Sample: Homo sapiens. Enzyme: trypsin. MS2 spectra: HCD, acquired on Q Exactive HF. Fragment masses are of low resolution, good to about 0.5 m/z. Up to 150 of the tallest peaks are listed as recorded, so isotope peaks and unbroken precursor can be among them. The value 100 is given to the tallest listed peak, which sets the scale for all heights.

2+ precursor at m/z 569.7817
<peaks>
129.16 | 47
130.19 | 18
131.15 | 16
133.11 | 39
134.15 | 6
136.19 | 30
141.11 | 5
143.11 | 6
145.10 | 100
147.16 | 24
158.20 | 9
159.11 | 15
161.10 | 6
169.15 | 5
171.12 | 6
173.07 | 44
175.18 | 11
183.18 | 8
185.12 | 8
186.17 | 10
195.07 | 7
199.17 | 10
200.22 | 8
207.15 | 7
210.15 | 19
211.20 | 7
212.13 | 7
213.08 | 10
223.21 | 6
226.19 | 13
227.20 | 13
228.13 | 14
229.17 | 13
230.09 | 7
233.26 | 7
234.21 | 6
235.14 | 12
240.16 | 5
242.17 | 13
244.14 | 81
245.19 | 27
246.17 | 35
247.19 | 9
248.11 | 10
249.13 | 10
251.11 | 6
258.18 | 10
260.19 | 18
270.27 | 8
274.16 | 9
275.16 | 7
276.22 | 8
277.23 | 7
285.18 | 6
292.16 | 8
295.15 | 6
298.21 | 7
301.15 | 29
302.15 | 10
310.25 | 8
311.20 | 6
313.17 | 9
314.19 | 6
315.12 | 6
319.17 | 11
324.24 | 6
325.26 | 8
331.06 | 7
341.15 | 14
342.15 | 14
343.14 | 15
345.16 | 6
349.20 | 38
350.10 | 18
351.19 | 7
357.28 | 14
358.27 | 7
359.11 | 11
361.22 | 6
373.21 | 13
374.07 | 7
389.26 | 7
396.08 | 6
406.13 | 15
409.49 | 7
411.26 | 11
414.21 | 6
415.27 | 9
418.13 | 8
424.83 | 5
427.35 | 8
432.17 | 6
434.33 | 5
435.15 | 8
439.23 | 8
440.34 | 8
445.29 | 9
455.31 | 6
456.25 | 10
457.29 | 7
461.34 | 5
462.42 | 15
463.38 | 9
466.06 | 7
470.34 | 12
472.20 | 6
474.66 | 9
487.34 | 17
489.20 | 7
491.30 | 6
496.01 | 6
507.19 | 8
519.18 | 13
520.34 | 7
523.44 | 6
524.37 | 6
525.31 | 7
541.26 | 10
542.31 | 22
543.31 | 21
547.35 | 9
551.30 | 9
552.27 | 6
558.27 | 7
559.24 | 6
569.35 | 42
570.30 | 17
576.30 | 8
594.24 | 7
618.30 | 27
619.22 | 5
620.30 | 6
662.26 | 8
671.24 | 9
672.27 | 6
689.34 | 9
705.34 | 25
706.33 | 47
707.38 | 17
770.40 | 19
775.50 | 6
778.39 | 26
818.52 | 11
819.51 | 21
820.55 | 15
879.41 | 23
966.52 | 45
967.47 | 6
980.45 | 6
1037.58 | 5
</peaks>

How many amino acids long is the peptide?
A total of 10 residues.

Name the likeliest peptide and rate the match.
TASTC(cam)MNLLK
Reliability: 99%
Alternatives: nothing close

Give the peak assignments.
145.10 (a2); 129.16 (y1-H2O); 966.52 (y8); 173.07 (b2); 618.30 (y5); 778.39 (y6); 147.16 (y1); 879.41 (y7 or b8); 260.19 (y2 or b3); 487.34 (y4); 343.14 (b4-H2O); 242.17 (y2-H2O or b3-H2O); 373.21 (y3); 470.34 (y4-NH3); 440.34 (y7(2+)); 361.22 (b4); 967.47 (y8+i); 619.22 (y5+i); 1037.58 (y9)

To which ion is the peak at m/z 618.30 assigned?
The peak at m/z 618.30 is y5: the last 5 residues (MNLLK), charge 1+.

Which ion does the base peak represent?
What appears at m/z 145.10 is a2, namely the first 2 residues (TA), charge 1+, minus CO.

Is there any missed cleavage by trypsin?
Count: 0.

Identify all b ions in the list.
b2 and b4.